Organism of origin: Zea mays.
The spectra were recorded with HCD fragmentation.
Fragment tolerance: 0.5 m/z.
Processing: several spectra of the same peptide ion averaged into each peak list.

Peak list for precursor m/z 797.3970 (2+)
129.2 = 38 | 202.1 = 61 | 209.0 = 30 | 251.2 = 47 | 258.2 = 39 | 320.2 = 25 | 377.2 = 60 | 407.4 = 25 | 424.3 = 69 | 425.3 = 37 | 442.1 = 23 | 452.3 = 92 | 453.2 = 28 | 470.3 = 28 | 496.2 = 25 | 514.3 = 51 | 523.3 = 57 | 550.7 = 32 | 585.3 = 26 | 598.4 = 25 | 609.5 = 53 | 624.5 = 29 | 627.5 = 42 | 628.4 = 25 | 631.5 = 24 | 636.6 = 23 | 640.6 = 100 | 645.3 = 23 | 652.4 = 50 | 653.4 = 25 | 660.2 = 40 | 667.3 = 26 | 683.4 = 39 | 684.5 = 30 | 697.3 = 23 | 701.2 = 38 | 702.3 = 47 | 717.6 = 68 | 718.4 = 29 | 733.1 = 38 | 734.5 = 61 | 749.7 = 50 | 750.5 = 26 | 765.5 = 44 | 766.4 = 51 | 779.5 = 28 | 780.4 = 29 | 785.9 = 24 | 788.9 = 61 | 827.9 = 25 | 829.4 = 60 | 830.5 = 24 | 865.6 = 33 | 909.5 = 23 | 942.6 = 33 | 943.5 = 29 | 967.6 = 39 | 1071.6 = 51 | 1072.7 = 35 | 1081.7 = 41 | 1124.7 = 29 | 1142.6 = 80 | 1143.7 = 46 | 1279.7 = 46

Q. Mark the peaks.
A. y1-H2O+ at 129.2; b2+ at 202.1; y3+ at 377.2; a4+ at 424.3; b4+ at 452.3; b4+ isotope at 453.2; y4+ at 514.3; b5+ at 523.3; a6+ at 624.5; y5+ at 627.5; y11-H2O++ at 631.5; y11++ at 640.6; b6+ at 652.4; b6+ isotope at 653.4; b7+ at 765.5; y7+ at 829.4; y7+ isotope at 830.5; y8+ at 942.6; b9+ at 967.6; y9+ at 1071.6; y9+ isotope at 1072.7; y10+ at 1142.6; y10+ isotope at 1143.7; y11+ at 1279.7

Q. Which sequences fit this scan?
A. SNLHAEISDLHTEK, 99%

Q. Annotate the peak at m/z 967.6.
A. m/z 967.6 = b9+; the first 9 residues (SNLHAEISD), charge 1+.

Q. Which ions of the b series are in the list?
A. b2, b4, b5, b6, b7 and b9.

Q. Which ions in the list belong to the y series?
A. y3, y4, y5, y7, y8, y9, y10 and y11.